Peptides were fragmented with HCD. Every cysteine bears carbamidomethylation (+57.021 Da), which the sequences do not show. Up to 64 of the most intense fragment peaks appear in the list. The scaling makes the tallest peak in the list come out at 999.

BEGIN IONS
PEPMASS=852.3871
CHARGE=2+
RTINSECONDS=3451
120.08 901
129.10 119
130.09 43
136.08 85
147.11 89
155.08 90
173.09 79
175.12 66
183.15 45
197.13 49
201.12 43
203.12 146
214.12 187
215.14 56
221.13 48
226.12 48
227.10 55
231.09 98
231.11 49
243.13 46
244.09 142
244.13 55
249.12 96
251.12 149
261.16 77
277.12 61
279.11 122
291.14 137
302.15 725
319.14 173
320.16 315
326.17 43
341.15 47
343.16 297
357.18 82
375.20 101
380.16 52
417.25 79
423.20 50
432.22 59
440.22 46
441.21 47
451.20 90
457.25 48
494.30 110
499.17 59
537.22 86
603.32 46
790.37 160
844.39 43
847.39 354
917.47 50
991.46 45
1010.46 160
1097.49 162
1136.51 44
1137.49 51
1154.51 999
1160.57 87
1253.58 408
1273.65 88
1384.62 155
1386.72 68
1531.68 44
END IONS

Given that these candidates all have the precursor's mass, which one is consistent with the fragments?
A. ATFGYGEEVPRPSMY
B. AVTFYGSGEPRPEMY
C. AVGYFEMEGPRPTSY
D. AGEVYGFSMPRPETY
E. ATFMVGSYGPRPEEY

Choice E (ATFMVGSYGPRPEEY).

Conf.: very strong
Matched peaks:
120.08	imm F
136.08	imm Y
155.08	b(2)-H2O
173.09	b(2)
203.12	internal-MV-CO
221.13	internal-TF-CO
226.12	internal-VGS-H2O
227.10	internal-PE
231.11	internal-MV
244.13	internal-VGS
249.12	internal-TF
251.12	internal-FM-CO
279.11	internal-FM
302.15	b(3)-H2O
320.16	b(3)
380.16	internal-TFM
451.20	b(4)
537.22	y(4)
790.37	y(6)
847.39	y(7)
1010.46	y(8)
1097.49	y(9)
1137.49	y(10)-NH3
1154.51	y(10)
1253.58	y(11)
1384.62	y(12)
1531.68	y(13)